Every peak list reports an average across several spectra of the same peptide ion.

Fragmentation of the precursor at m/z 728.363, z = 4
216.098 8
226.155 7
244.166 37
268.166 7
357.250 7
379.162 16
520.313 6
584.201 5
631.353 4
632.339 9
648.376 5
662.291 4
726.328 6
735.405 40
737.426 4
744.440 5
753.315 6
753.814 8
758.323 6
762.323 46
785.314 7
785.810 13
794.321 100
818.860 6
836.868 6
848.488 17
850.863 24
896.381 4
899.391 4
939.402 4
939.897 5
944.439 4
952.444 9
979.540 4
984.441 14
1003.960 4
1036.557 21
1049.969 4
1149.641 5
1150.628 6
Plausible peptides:
* NSVETM(+15.99)M(+15.99)VNLEGVDIPLGMISQYLPK (90%)
Elemental formula: C126H208N30O42S3; Monoisotopic mass: 2909.4225 Da; Bonds covered: 9 of 25; Residues the ladder does not order: N1-P16, P25-K26
Interpreted peaks: 226.155 -> y_2-H2O, 244.166 -> y_2, 268.166 -> internal-PLG, 357.250 -> y_3, 379.162 -> internal-SQY, 520.313 -> y_4, 631.353 -> y_5-NH3, 648.376 -> y_5, 735.405 -> y_6, 848.488 -> y_7, 979.540 -> y_8, 1036.557 -> y_9, 1149.641 -> y_10, 1150.628 -> y_10 iso1

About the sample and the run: Sample source (organism): Escherichia coli. Acquired with HCD fragmentation.